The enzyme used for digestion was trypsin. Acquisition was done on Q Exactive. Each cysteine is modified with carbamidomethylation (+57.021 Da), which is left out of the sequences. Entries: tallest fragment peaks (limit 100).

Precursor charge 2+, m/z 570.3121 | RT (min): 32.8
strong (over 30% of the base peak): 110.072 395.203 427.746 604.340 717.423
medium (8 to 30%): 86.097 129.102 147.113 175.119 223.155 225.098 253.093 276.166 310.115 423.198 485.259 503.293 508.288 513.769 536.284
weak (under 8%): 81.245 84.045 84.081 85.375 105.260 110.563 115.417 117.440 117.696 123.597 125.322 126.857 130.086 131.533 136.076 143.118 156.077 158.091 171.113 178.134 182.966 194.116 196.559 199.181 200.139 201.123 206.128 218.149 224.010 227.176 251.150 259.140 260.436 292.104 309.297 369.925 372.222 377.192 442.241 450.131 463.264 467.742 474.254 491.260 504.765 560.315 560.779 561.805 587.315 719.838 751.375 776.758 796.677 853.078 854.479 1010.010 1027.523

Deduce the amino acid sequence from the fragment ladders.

The 2+ precursor ion, m/z 570.3121, has neutral mass 1138.610 Da.

With water plus a proton (19.018) as the starting point, the y ladder from the C-terminus reads:
y1 175.119: +156.101 = R
y2 276.166: +101.047 = T
y4 503.293: +227.127 = tentatively A + R, or L/I + N, or Q + V, order unknown
y5 604.340: +101.047 = T
y6 717.423: +113.083 = L/I
y7 854.479: +137.056 = H
From the end of the y ladder to the whole peptide (MH+): 285.14 = tentatively E + R, or V + W, order unknown

b series read N-terminus first; origin at a proton (1.007):
b2 171.113: +170.106 = tentatively A + V, or G + L/I, order unknown
b4 423.198: +252.085 = tentatively D + H, order unknown
b5 536.284: +113.086 = L/I
b7 751.375: +215.091 = tentatively N + T, or Q + S, order unknown
Step from the last b ion to MH+ less water: 370.23 = a gap, left open

Given the precursor mass, the b ion at 171.113 and the y ion at 854.479 break bonds that are 115.03 apart: D
Given the precursor mass, the b ion at 751.375 and the y ion at 503.293 break bonds that are 114.04 apart: N
Given the precursor mass, the b ion at 751.375 and the y ion at 276.166 break bonds that are 113.08 apart: L/I

Partial sequence: <170.106>DHLTNLTR. L is written for L/I.

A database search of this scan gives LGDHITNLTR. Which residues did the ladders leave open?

170.106 Da is LG, whose residues add up to 170.106.
The peptide's calculated mass is 1138.609 Da.

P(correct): 99%
Matched peaks: Imm-L/I (86.097); Imm-H (110.072); a2 (143.118); y1-17 (158.091); b2 (171.113); y1 (175.119); int(HI-28) (223.155); int(DH-28) (225.098); int(HI) (251.150); int(DH) (253.093); y2-17 (259.140); y2 (276.166); int(GDH) (310.115); y3-17 (372.222); a4 (395.203); b4 (423.198); y7^2 (427.746); b9-18^2 (474.254); y8^2 (485.259); y4 (503.293); y9-18^2 (504.765); a5 (508.288); y9^2 (513.769); b5 (536.284); y5-17 (587.315); y5 (604.340); y6 (717.423); b7 (751.375); y7 (854.479)